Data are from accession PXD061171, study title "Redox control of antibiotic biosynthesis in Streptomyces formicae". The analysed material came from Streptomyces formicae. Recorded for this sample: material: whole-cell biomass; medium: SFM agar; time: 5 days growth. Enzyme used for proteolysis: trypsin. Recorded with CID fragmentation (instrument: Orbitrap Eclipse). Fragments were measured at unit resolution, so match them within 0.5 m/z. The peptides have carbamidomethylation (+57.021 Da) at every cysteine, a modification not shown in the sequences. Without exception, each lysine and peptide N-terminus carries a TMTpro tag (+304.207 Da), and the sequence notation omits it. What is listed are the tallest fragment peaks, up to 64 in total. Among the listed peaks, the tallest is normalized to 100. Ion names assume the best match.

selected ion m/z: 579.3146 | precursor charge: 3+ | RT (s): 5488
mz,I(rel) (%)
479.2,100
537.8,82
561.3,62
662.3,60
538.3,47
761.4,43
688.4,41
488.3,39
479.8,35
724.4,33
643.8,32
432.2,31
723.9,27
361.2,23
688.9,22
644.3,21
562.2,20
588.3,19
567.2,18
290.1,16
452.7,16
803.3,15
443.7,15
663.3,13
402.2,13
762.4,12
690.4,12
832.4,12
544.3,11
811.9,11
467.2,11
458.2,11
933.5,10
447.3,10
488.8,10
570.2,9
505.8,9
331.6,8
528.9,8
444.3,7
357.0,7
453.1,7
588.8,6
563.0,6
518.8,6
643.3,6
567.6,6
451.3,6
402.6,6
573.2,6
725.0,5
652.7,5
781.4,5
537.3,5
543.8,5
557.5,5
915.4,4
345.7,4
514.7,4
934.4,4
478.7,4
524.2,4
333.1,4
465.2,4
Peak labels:
290.1 y(2)
331.6 y(6)^2
361.2 y(3)
432.2 y(4)
447.3 b(2)
458.2 y(9)-18^2
467.2 y(9)^2
479.2 b(7)-18^2
488.3 b(7)^2
537.8 b(8)^2
561.3 y(5)
562.2 y(5)+i
588.3 b(9)^2
643.8 b(10)-18^2
662.3 y(6)
663.3 y(6)+i
688.4 b(11)^2
690.4 b(4)
724.4 b(12)^2
761.4 y(7)
762.4 y(7)+i
781.4 b(13)^2
803.3 b(5)
832.4 y(8)
915.4 y(9)-18
933.5 y(9)
934.4 y(9)+i
Potential peptides:
* AAGWLTAVTEAADR | almost certain
PTMs: only the fixed ones | Monoisotopic mass: 1734.9225 Da | Mass error: -0.3 ppm | Share of listed intensity explained: 65% | Cleavages seen: 11 of 13 | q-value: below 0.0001 | Organism: Streptomyces formicae | Observed mass: 1734.922 Da | Residues whose order the peaks leave open: A1-A2, G3-W4